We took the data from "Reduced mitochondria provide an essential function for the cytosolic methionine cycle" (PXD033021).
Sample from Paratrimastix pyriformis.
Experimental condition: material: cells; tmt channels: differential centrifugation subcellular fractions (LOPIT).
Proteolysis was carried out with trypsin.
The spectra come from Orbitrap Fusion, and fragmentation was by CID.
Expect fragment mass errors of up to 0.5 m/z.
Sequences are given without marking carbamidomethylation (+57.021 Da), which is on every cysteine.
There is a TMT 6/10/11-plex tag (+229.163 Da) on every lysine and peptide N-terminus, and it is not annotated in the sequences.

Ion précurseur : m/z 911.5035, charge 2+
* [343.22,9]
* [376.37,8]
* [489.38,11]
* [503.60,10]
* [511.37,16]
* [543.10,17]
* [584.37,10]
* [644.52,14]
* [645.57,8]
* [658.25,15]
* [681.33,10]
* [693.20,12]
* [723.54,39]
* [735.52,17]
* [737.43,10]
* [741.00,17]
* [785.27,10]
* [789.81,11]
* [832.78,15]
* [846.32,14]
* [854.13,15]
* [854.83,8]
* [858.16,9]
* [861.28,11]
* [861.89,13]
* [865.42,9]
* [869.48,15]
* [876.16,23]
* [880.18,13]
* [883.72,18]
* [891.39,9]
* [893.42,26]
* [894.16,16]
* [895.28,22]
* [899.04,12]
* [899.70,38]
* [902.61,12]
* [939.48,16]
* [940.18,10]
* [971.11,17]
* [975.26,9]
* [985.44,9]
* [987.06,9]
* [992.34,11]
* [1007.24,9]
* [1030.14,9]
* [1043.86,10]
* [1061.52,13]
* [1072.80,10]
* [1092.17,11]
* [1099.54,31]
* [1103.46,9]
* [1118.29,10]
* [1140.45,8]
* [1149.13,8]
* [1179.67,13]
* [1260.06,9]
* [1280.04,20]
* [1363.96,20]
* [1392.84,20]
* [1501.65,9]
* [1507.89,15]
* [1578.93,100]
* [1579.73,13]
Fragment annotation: 939.48: y(9)+; 1099.54: y(10)+; 343.22: b(1)+; 511.37: b(3)+; 723.54: b(5)+; 1392.84: b(11)+; 1507.89: b(12)+; 1578.93: b(13)+; 902.61: parent-H2O++
Possible sequences:
1. LPALVCPEGILDAPQ (confident, 99%)
Mods: only the fixed ones
Elemental formula: C79[13C]4H137N18[15N]O24S
Monoisotopic mass: 1820.9909 Da
Precursor error: +0.8 ppm
Matched intensity: 27%
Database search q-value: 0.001
Protein: Aminoacyl tRNA synthase complex-interacting multifunctional protein 1 (PAPYR_3929, A0ABQ8UN33)
Position in protein: 52-66
Peptide ends: one end was not made by the enzyme
Residues whose order the peaks leave open: P2-A3, L4-V5, P7-L11, P14-Q15